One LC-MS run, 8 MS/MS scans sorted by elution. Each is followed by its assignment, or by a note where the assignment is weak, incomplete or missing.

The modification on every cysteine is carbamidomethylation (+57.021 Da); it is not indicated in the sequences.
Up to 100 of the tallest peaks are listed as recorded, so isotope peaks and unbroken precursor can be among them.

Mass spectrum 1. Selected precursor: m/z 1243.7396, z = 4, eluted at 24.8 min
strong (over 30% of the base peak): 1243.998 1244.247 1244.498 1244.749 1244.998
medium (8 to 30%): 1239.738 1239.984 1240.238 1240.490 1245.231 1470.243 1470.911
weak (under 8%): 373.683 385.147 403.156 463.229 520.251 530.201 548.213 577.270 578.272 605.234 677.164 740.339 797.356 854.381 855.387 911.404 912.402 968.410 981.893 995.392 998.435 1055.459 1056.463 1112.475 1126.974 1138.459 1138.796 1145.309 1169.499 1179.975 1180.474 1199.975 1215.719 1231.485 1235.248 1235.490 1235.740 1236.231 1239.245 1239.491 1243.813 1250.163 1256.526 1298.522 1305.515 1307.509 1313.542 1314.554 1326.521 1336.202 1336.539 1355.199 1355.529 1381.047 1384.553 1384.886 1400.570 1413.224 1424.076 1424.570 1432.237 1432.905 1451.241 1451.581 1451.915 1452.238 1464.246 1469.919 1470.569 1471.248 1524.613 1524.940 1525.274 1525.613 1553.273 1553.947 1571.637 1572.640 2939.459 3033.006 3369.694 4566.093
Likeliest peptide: unassigned

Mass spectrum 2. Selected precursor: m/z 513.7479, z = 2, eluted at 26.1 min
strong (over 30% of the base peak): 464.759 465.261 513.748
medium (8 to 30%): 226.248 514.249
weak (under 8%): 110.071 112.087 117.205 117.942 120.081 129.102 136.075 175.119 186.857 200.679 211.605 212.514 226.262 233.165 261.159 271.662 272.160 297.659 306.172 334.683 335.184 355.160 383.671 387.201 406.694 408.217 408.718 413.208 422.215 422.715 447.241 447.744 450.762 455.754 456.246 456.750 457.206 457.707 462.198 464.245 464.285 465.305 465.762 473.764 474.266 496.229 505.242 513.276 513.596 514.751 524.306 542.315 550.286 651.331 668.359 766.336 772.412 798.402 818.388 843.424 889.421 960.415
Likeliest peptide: LFGS[+79.9663]PNRR
Chance of being right: 90%
Intensity explained: 82%; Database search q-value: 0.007
Assigned peaks:
  112.087 imm. R-NH3
  120.081 imm. F
  175.119 y1
  233.165 a2
  261.159 b2
  271.662 y4^2
  306.172 y5-H3PO4^2
  334.683 y6-H3PO4^2
  335.184 y6-H3PO4^2+i
  355.160 y5^2
  383.671 y6^2
  387.201 b4-H3PO4
  408.217 y7-H3PO4^2
  408.718 y7-H3PO4^2+i
  457.206 y7^2
  457.707 y7^2+i
  464.759 precursor-H3PO4^2
  465.261 precursor-H3PO4^2+i
  465.762 precursor-H3PO4^2+2i
  513.748 precursor^2
  514.249 precursor^2+i
  514.751 precursor^2+2i
  524.306 y4-H2O
  542.315 y4
  668.359 y6-H3PO4
  766.336 y6

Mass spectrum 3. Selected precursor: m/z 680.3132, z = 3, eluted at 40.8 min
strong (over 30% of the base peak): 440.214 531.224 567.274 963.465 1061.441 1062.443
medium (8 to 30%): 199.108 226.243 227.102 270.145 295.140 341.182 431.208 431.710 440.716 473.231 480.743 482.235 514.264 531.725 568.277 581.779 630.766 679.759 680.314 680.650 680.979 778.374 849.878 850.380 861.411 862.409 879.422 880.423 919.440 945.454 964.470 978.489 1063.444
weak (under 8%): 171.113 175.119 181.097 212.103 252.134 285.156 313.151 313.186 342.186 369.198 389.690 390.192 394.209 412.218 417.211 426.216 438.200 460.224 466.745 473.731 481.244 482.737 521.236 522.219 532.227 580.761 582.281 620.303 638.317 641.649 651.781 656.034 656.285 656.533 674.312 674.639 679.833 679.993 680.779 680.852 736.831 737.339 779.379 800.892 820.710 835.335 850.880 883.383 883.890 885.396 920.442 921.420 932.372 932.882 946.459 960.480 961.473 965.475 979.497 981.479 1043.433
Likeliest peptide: no peptide assigned

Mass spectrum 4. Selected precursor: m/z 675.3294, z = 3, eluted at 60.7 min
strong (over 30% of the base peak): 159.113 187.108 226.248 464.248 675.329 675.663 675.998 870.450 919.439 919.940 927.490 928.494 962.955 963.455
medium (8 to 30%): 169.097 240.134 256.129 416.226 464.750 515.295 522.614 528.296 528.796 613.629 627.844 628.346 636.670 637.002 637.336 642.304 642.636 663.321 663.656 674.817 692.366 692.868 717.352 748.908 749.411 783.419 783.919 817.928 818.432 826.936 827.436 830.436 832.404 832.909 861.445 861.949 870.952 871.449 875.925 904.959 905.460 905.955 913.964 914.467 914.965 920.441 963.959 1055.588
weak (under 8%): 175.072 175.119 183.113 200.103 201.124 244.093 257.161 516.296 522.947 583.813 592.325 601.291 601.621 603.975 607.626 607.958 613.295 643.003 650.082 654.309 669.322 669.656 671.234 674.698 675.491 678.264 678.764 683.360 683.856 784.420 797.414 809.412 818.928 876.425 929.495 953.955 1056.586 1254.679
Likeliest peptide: VSSSS[+79.9663]LEAQKPLSDVSGPR
Chance of being right: 90%
Intensity explained: 77%
Assigned peaks:
  159.113 a2
  169.097 b2-H2O
  175.072 int(SS)
  175.119 y1
  183.113 int(LS-H2O)
  187.108 b2
  200.103 y4-NH3^2
  201.124 int(LS)
  256.129 b3-H2O
  257.161 int(QK)
  416.226 y4
  464.248 y9^2
  464.750 y9^2+i
  515.295 y5
  516.296 y5+i
  528.296 y10^2
  528.796 y10^2+i
  583.813 y11-NH3^2
  592.325 y11^2
  613.295 y6-NH3
  627.844 y12^2
  628.346 y12^2+i
  642.304 y18^3
  642.636 y18^3+i
  669.322 precursor-H2O^3
  669.656 precursor-H2O^3+i
  675.329 precursor^3
  675.663 precursor^3+i
  675.998 precursor^3+2i
  683.360 y13-H2O^2
  683.856 y13-NH3^2
  692.366 y13^2
  692.868 y13^2+i
  717.352 y7
  748.908 y14^2
  749.411 y14^2+i
  783.419 y15-H3PO4^2
  783.919 y15-H3PO4^2+i
  784.420 y15-H3PO4^2+2i
  826.936 y16-H3PO4^2
  827.436 y16-H3PO4^2+i
  830.436 y8
  832.404 y15^2
  832.909 y15^2+i
  870.450 y17-H3PO4^2
  870.952 y17-H3PO4^2+i
  871.449 y17-H3PO4^2+2i
  875.925 y16^2
  876.425 y16^2+i
  913.964 y18-H3PO4^2
  914.467 y18-H3PO4^2+i
  914.965 y18-H3PO4^2+2i
  919.439 y17^2
  919.940 y17^2+i
  920.441 y17^2+2i
  927.490 y9
  928.494 y9+i
  929.495 y9+2i
  953.955 y18-H2O^2
  962.955 y18^2
  963.455 y18^2+i
  963.959 y18^2+2i
  1055.588 y10
  1056.586 y10+i
  1254.679 y12

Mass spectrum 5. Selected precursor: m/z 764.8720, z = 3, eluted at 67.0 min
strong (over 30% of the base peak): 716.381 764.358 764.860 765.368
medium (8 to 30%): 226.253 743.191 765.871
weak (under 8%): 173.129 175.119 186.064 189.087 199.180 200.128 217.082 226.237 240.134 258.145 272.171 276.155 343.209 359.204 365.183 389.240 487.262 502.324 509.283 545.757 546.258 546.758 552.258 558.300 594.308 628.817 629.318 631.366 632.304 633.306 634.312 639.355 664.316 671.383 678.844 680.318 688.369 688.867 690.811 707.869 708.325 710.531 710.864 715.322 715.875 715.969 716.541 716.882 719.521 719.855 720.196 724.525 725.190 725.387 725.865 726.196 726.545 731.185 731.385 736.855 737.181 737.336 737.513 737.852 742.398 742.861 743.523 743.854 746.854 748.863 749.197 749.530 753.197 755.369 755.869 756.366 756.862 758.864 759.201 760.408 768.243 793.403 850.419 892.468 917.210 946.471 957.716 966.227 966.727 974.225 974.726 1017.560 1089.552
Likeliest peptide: no peptide assigned

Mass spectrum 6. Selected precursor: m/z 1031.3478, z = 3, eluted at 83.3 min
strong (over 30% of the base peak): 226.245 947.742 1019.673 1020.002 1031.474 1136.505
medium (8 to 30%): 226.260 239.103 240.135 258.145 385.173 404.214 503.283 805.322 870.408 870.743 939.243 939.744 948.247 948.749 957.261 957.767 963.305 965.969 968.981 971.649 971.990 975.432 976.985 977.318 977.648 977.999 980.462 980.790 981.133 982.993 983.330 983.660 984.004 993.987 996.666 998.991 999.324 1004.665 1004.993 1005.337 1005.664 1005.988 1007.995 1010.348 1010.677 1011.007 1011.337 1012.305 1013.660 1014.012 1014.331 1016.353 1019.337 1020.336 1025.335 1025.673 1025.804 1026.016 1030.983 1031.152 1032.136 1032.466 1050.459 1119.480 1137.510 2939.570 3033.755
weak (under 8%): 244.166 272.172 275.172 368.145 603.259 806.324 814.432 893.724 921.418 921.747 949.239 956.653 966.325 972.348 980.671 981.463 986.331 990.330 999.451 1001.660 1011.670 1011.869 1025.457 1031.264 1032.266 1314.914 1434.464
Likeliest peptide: unknown

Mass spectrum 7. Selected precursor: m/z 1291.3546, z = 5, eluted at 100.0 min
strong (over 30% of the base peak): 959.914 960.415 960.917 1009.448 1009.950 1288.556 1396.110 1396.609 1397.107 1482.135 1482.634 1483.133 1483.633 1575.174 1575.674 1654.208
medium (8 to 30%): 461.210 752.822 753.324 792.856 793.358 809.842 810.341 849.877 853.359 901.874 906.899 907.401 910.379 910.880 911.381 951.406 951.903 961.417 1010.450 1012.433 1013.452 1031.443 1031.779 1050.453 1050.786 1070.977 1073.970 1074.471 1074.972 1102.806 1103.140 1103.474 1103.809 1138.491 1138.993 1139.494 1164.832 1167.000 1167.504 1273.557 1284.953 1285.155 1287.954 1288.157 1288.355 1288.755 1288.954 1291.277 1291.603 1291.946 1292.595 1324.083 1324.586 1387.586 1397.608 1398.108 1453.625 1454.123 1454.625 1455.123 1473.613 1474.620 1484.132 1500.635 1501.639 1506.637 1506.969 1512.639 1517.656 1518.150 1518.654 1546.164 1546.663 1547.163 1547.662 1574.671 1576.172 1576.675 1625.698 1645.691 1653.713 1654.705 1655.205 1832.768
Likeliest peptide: not identified

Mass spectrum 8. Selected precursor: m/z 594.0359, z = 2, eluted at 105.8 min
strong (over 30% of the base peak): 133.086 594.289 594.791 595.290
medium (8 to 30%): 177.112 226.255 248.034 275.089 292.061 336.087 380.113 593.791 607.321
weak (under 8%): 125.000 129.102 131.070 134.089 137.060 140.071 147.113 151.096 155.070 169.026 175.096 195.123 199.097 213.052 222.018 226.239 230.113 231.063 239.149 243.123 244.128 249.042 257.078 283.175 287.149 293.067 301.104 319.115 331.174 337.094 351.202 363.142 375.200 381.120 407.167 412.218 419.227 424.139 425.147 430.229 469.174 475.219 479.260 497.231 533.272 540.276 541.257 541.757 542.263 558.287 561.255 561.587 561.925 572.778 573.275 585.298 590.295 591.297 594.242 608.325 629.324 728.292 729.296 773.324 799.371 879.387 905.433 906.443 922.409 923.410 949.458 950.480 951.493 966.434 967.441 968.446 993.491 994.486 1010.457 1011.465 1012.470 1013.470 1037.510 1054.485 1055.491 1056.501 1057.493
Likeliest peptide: no confident match

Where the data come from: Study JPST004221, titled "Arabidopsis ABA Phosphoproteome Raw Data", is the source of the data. Taxonomy: Arabidopsis thaliana. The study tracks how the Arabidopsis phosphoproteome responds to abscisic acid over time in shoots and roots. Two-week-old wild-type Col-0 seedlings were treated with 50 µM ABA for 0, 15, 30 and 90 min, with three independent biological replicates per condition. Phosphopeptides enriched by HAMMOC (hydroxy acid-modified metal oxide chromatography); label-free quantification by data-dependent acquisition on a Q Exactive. Proteolysis: trypsin. Mass spectrometer Q Exactive, fragmentation HCD.